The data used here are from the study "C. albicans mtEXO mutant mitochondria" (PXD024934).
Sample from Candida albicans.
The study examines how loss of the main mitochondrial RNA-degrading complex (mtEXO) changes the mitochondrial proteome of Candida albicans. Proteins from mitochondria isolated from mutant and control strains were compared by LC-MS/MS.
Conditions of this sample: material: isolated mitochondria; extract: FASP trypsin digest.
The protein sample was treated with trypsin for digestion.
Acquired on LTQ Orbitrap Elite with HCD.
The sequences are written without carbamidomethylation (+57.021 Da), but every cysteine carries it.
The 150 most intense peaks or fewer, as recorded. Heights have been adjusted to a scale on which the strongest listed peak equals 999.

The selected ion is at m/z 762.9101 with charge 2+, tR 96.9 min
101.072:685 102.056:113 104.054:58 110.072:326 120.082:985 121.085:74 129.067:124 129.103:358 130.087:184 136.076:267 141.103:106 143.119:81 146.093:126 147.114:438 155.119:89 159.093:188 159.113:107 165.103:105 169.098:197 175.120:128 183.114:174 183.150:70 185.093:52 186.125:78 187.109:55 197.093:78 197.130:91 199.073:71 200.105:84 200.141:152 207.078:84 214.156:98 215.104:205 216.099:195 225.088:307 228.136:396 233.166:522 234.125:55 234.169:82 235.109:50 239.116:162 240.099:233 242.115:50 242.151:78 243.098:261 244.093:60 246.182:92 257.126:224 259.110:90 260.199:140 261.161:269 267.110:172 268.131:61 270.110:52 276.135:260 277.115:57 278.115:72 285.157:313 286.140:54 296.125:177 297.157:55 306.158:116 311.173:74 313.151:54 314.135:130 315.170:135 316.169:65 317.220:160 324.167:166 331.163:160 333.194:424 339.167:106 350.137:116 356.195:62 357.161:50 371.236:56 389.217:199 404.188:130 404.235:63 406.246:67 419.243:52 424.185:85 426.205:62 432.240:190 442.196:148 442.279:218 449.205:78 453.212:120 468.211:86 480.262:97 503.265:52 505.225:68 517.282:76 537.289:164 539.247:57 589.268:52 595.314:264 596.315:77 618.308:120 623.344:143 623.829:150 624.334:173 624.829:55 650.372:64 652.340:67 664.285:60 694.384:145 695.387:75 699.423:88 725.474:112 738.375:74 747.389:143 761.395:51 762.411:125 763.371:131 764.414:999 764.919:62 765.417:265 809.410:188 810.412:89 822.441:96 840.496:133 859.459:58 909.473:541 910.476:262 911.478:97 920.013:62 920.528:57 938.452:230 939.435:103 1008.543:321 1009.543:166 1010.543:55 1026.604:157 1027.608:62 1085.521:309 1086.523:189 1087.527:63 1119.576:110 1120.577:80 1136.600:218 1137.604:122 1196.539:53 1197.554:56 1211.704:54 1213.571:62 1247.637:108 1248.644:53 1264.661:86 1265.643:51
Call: IFQQVSQVYDAVK [99%]
Formula: C70H109N17O21
Precursor mass error: +4.8 ppm
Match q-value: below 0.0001
Taxon: Candida albicans
Measured neutral mass: 1523.806 Da
Residues whose order the peaks leave open: I1-F2, Y9-D10
Explained peaks: 101.072 -> Imm-Q; 120.082 -> Imm-F; 121.085 -> Imm-F M+1; 129.103 -> y1-H2O; 130.087 -> y1-NH3; 136.076 -> Imm-Y; 147.114 -> y1; 233.166 -> a2; 234.169 -> a2 M+1; 246.182 -> y2; 261.161 -> b2; 286.140 -> int DAV; 297.157 -> int QVS-H2O; 315.170 -> int QVS; 317.220 -> y3; 350.137 -> int YDA; 356.195 -> int QQV; 389.217 -> b3; 449.205 -> int VYDA; 503.265 -> int FQQV; 517.282 -> b4; 595.314 -> y5; 596.315 -> y5 M+1; 623.829 -> y11-H2O²⁺; 624.334 -> y11-H2O²⁺ M+1; 694.384 -> y6; 695.387 -> y6 M+1; 822.441 -> y7; 909.473 -> y8; 910.476 -> y8 M+1; 911.478 -> y8 M+2; 1008.543 -> y9; 1009.543 -> y9 M+1; 1010.543 -> y9 M+2; 1119.576 -> y10-NH3; 1120.577 -> y10-NH3 M+1; 1136.600 -> y10; 1137.604 -> y10 M+1; 1247.637 -> y11-NH3; 1248.644 -> y11-NH3 M+1; 1264.661 -> y11